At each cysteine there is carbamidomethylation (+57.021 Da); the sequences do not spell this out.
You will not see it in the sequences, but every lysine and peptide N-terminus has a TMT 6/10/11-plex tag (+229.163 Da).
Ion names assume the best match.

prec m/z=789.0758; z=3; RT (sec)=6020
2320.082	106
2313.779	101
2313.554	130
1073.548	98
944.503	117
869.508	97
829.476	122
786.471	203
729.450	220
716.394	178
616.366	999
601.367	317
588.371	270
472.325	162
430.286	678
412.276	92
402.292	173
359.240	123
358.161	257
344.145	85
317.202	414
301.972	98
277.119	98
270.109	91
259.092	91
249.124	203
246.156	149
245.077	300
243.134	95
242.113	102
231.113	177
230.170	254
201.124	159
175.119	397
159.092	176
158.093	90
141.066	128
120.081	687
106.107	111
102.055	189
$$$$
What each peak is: 102.055 = E immonium | 120.081 = F immonium | 158.093 = y1-NH3 | 159.092 = W immonium | 175.119 = y1 | 230.170 = whole tag | 243.134 = int EI | 245.077 = int ED | 246.156 = y2 | 249.124 = int EF-CO | 259.092 = int EE | 277.119 = int EF | 317.202 = b1 | 344.145 = int DLD | 358.161 = int EDL | 359.240 = y3 | 402.292 = a2 | 412.276 = b2-H2O | 430.286 = b2 | 472.325 = y4 | 588.371 = a3 | 601.367 = y5 | 616.366 = b3 | 716.394 = y6 | 729.450 = b4 | 786.471 = b5 | 829.476 = y7 | 869.508 = b6-H2O | 944.503 = y8 | 1073.548 = y9
Best match: SLWIGTEEFEDLDEIIAR
Chance of being right: 0.99
Modifications: only the fixed ones
Precursor error: +0.2 ppm
Explained intensity: 86%
Bond coverage: 14 of 17
Neutral mass: 2364.206 Da

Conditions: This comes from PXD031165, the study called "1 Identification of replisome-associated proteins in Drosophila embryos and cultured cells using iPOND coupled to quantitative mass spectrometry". The origin of the sample is Drosophila melanogaster. The proteins underwent trypsin digestion. Fragment ions were generated by HCD.